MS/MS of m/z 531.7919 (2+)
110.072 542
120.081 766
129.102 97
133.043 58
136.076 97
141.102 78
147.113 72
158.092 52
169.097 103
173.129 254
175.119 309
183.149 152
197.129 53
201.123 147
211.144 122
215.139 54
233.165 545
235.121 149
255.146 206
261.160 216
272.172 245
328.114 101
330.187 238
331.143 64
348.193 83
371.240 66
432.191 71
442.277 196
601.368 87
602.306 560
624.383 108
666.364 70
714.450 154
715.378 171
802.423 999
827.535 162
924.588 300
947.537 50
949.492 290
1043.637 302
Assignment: IFSIC[+57.0215]AVPR
How sure: almost certain
Formula: C48H79N13O12S | Error: +0.1 ppm | Explained intensity: 62% | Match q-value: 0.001 | Observed mass: 1061.569 Da | Order not shown by the fragments: none
Peak labels:
y1 +R: 175.119
y2 +P: 272.172
y3 +V: 371.240
y4 +A: 442.277
y5 +C[+57.0215]: 602.306
y7 +SI: 802.423
y8 +F: 949.492
b2 +IF: 261.160
b3 +S: 348.193
y1-NH3: 158.092
y2-NH3: 255.146
a2: 233.165
internal-SI-CO: 173.129
internal-VP: 197.129
internal-SI: 201.123
internal-C[+57.0215]AV: 331.143
internal-SIC[+57.0215]A: 432.191
Imm-F: 120.081
Imm-C(cam): 133.043

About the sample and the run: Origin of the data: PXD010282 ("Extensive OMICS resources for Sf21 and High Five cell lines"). Species listed for the study: Spodoptera frugiperda and Trichoplusia ni. The sample was digested using trypsin. Where isotope peaks gave a fragment's charge, it was converted to its singly charged m/z.